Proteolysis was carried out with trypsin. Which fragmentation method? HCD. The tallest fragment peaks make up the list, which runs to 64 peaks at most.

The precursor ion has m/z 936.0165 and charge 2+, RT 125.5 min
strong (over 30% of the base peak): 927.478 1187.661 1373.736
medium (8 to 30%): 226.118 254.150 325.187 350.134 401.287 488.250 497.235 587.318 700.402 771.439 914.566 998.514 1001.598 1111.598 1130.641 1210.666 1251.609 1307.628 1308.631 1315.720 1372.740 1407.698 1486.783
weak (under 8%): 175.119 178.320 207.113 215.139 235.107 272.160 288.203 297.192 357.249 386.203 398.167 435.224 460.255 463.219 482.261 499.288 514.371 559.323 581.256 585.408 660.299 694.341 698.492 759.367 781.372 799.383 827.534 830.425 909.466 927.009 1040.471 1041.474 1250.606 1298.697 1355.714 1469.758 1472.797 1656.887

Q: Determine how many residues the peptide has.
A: It contains 18 residues.

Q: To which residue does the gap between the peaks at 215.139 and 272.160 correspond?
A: It works out to 57.021, which fits glycine (G) (residue mass 57.021).

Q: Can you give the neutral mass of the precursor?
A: Result 1870.018 Da; calc: (m/z − 1.00728) × 2.

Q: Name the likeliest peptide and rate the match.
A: ITGLNGQGESSELALLLR [near certain]

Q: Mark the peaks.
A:
y1+	175.119
y2+	288.203
y3+	401.287
y4+	514.371
y5+	585.408
y6+	698.492
y7+	827.534
y8+	914.566
y9+	1001.598
y10+	1130.641
y11+	1187.661
y12+	1315.720
y13+	1372.740
y14+	1486.783
y16+	1656.887
b2+	215.139
b3+	272.160
b5+	499.288
y12-NH3+	1298.697
y13-NH3+	1355.714
y14-NH3+	1469.758
b3-H2O+	254.150
b5-NH3+	482.261
prec-H2O++	927.009
int TGLN	386.203
y13+ isotope	1373.736

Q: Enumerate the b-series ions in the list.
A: b2, b3 and b5.

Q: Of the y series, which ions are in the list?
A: y1, y2, y3, y4, y5, y6, y7, y8, y9, y10, y11, y12, y13, y14 and y16.

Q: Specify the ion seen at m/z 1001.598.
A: The ion at m/z 1001.598 is y9+, corresponding to the last 9 residues (SSELALLLR), charge 1+.

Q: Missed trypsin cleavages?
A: No missed cleavages.